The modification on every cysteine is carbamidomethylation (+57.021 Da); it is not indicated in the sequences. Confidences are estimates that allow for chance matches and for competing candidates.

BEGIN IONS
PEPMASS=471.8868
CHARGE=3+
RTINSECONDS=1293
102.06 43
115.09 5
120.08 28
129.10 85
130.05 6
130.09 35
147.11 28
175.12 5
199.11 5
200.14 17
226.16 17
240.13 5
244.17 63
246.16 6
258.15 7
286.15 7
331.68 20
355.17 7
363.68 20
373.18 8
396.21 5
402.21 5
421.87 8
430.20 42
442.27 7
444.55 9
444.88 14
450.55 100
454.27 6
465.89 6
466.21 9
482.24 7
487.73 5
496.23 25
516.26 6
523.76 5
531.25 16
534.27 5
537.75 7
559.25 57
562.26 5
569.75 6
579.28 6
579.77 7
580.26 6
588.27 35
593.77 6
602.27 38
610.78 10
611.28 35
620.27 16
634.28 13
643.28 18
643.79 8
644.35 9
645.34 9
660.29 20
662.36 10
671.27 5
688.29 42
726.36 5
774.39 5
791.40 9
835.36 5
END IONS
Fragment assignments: 102.06 is immonium E, 120.08 is immonium F, 129.10 is y1-H2O, 130.09 is y1-NH3, 147.11 is y1, 258.15 is y2-H2O, 286.15 is b2, 331.68 is y5-CH4SO^2, 355.17 is b3-H2O, 363.68 is y5^2, 373.18 is b3, 402.21 is a4, 430.20 is b4, 450.55 is parent-CH4SO^3, 465.89 is parent-H2O^3, 466.21 is parent-NH3^3, 487.73 is b8-NH3^2, 496.23 is b8^2, 531.25 is a5, 559.25 is b5, 562.26 is y4-NH3, 569.75 is b9^2, 620.27 is y10-H2O^2, 634.28 is b10^2, 660.29 is a6, 662.36 is y5-CH4SO, 671.27 is b6-NH3, 688.29 is b6, 726.36 is y5, 791.40 is y6-CH4SO, 835.36 is b7
Best candidate: RESGEEFRM[Oxidation]EK - 99%
Monoisotopic mass: 1412.6354 Da
Precursor error: +2.2 ppm
Explained intensity: 63%
Bonds covered: 9 of 10
Species: Homo sapiens
Measured neutral mass: 1412.639 Da
Order not fixed by the main ion series: R1-E2

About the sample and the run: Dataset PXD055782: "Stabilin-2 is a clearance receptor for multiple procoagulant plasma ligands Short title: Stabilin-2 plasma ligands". The sample material stems from Homo sapiens. Recorded for this sample: material: cultured cells incubated with human plasma; treatment: human plasma and biotin (TurboID proximity labeling); extract: streptavidin pull-down of biotinylated proteins. Proteolysis: trypsin. Instrument used: Q Exactive. Fragmentation used: HCD.